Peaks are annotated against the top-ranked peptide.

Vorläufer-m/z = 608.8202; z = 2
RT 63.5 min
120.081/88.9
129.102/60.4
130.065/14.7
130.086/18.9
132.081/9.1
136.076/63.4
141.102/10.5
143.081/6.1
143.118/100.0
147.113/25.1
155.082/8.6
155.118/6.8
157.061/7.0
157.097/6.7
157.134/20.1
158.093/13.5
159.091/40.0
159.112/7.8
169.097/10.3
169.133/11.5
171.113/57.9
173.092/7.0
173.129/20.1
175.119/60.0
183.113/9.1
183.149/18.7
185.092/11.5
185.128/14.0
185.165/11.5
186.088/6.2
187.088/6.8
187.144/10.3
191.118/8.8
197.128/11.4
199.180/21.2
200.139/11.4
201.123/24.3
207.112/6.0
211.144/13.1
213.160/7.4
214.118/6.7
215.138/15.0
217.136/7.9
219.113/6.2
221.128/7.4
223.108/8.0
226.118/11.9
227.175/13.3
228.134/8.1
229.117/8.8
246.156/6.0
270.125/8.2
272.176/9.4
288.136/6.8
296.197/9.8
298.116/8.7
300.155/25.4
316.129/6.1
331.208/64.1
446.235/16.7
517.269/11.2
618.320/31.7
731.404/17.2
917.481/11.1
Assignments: a2 at 143.118, y1-NH3 at 158.093, Imm-W at 159.091, b2 at 171.113, y1 at 175.119, b3 at 300.155, y3 at 331.208, y4 at 446.235, y5 at 517.269, y6 at 618.320, y7 at 731.404, y8 at 917.481
Proposed peptide: AVEWLTAN[Deamidated]GVR
Assignment confidence: almost certain
Molecular formula: C54H85N15O17 | Mass error: +0.9 ppm | Bonds covered: 8 of 10 | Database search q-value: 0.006 | Source protein: Methylmalonyl-CoA epimerase (ACCUM_0685, A0A5S4ETN7) | Position in protein: 95-105 | Observed mass: 1215.626 Da | Stretches of unproven order: A1-V2, G9-V10

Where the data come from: The sample: organism: wastewater treatment plant microbial community; extract: total protein, tryptic peptides. Protease for the digest: trypsin. Tandem mass spectra were obtained on Q Exactive Plus by means of HCD fragmentation.